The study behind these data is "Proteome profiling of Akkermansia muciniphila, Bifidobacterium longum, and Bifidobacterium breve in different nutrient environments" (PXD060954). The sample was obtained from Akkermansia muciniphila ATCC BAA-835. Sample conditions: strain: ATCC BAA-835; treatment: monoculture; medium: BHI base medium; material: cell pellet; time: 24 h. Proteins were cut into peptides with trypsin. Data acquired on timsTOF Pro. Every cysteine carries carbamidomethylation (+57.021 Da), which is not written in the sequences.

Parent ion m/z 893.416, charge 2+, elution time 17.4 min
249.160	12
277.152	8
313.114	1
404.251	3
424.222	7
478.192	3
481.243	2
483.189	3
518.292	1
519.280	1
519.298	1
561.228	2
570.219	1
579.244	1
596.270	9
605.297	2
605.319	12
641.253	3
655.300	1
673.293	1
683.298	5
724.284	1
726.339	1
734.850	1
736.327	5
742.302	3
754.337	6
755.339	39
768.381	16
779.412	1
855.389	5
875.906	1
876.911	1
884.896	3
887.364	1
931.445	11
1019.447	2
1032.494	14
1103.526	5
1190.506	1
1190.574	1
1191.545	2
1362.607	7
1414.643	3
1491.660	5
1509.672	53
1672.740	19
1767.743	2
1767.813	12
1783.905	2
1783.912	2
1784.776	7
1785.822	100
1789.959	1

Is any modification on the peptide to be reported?
The answer is no.

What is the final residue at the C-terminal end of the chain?
That is lysine (K).

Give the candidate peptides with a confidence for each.
* IYFGDSATYYSNSGLK: 99%

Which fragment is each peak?
249.160 [a2], 277.152 [b2], 404.251 [y4], 424.222 [b3], 481.243 [b4], 483.189 [int YFGD], 518.292 [y5], 596.270 [b5], 605.319 [y6], 673.293 [y13-NH3^2+], 683.298 [b6], 726.339 [a7], 736.327 [b7-H2O], 754.337 [b7], 755.339 [y14^2+], 768.381 [y7], 855.389 [b8], 884.896 [prec-NH3^2+], 931.445 [y8], 1032.494 [y9], 1103.526 [y10], 1190.574 [y11], 1362.607 [y13], 1491.660 [y14-H2O], 1509.672 [y14], 1672.740 [y15], 1785.822 [prec]

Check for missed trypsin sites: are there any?
No missed cleavages.

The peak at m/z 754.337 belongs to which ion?
For m/z 754.337, the assignment is b7: the first 7 residues (IYFGDSA), charge 1+.